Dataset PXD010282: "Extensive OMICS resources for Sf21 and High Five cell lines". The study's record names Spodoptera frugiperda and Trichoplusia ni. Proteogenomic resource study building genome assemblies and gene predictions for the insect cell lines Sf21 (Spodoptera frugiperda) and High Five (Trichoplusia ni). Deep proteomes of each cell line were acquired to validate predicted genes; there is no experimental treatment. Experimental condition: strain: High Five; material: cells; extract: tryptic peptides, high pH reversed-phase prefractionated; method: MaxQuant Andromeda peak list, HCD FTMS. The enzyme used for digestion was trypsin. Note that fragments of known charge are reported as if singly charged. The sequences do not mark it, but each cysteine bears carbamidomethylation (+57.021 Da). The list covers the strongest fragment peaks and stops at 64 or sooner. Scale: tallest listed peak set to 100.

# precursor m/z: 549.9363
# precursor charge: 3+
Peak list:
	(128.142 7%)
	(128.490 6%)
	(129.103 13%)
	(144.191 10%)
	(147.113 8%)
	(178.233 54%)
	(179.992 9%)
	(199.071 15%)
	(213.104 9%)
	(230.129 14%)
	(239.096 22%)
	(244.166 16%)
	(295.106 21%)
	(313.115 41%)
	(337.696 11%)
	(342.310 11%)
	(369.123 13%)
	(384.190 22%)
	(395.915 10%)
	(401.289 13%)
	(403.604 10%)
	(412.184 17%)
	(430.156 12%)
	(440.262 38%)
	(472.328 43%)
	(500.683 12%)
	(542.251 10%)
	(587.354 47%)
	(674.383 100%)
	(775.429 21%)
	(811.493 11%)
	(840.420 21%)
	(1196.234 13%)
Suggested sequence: ESNVQSNNTSDAILR (0.90)
Elemental formula: C65H110N22O28
Calculated monoisotopic mass: 1646.7860 Da
Error: +0.7 ppm
Matched intensity: 45%
Bond coverage: 5 of 14
Protein's organism: Trichoplusia ni
Precursor neutral mass: 1646.787 Da
Residues whose order the peaks leave open: E1-N8, I13-R15
Fragment annotation:
- 199.07: b2-H2O
- 313.12: b3-H2O
- 337.70: y6^2
- 401.29: y3
- 412.18: b4-H2O
- 472.33: y4
- 587.35: y5
- 674.38: y6
- 775.43: y7